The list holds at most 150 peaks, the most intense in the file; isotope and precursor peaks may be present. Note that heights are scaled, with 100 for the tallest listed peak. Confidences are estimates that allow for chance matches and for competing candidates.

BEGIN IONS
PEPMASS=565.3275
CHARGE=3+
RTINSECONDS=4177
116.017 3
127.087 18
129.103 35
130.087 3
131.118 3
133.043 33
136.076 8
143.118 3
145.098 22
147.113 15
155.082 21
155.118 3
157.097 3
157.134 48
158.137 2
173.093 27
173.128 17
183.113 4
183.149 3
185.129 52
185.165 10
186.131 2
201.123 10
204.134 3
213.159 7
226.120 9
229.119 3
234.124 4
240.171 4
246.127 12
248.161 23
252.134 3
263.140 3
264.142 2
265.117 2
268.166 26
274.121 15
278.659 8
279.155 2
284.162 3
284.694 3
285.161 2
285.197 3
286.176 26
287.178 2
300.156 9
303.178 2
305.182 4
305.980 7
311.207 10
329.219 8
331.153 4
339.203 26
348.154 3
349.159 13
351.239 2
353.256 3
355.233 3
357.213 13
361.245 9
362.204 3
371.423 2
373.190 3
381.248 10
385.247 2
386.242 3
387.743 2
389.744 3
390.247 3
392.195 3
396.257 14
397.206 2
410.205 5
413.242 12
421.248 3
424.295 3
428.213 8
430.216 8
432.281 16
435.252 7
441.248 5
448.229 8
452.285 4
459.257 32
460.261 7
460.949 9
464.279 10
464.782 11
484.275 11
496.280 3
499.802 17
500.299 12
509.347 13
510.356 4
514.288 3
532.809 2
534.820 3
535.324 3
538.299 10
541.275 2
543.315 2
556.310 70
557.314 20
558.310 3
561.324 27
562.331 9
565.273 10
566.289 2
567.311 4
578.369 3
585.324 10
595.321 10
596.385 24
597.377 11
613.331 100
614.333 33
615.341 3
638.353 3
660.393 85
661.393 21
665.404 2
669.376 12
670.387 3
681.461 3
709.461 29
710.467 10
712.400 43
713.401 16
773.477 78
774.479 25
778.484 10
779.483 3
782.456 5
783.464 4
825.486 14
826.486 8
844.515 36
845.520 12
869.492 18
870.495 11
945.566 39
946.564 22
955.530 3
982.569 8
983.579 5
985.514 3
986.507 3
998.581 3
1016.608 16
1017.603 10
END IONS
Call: SLKGPIIC[Carbamidomethyl]LVGPPGTGK
Estimated probability: 99%
Also possible: -
Modified residues: carbamidomethylation on C8
Formula: C76H132N20O21S
Calculated mass: 1692.9597 Da
Intensity explained: 41%
Bond coverage: 13 of 16
Neutral mass: 1692.961 Da
Order not shown by the fragments: S1-L2, P5-I7
Assignments: y1-H2O 129.103, y1-NH3 130.087, C(cam) immonium 133.043, y1 147.113, y4-NH3++ 173.093, a2 173.128, b2-H2O 183.113, b2 201.123, y2 204.134, internal GPP 252.134, internal GPI 268.166, y6++ 278.659, y3 305.182, b3-H2O 311.207, b3 329.219, b7++ 355.233, y4 362.204, internal C[Carbamidomethyl]LV 373.190, internal GPII 381.248, b4 386.242, internal PPGTG 410.205, y9++ 413.242, b8++ 435.252, y5-H2O 441.248, y5 459.257, y5 isotope 460.261, b10-NH3++ 532.809, y6-H2O 538.299, y6 556.310, y6 isotope 557.314, b11-NH3++ 561.324, b6-H2O 578.369, y7-H2O 595.321, y7 613.331, y7 isotope 614.333, y7 2nd isotope 615.341, b7 709.461, b7 isotope 710.467, y8 712.400, y8 isotope 713.401, y9 825.486, y9 isotope 826.486, b8 869.492, b8 isotope 870.495, b9 982.569, y10 985.514
Likely also present: LATAIVEAITK (2+), giving b2 185.129, y2 248.161, b3 286.176, b4 357.213, y3 361.245, y4 432.281, y6 660.393, y7 773.477, y8 844.515, y9 945.566, b10 983.579

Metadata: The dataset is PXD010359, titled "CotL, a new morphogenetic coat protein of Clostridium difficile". Sample origin: Clostridioides difficile 630. Conditions of this sample: strain: 630; material: spores; extract: total spore proteins, urea 8 M. Protease for the digest: trypsin. Instrument: Q Exactive HF, HCD.